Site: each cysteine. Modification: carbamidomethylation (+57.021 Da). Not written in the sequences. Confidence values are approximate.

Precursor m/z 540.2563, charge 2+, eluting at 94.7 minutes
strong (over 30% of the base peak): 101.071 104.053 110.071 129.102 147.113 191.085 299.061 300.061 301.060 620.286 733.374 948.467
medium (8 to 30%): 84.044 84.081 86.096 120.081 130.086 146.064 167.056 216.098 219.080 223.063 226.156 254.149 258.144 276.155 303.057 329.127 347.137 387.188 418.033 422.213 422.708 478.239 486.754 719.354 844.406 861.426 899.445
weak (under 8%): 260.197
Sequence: MSQLSQEEK
Assignment confidence: 99%
Runners-up: n/a
Mods: none | Chemical formula: C43H74N12O18S | Error: +1.5 ppm
Identified fragments: 84.044 is immonium E-H2O, 84.081 is immonium K-NH3, 86.096 is immonium L/I, 101.071 is immonium Q, 104.053 is immonium M, 129.102 is y1-H2O, 130.086 is y1-NH3, 147.113 is y1, 191.085 is a2, 216.098 is int(SQ), 219.080 is b2, 258.144 is y2-H2O, 276.155 is y2, 329.127 is b3-H2O, 347.137 is b3, 387.188 is y3-H2O, 422.213 is y7-H2O 2+, 422.708 is y7-NH3 2+, 620.286 is y5, 733.374 is y6, 844.406 is y7-NH3, 861.426 is y7, 948.467 is y8

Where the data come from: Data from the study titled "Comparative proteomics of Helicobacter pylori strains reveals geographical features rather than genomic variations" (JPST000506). The protein sample was treated with trypsin for digestion.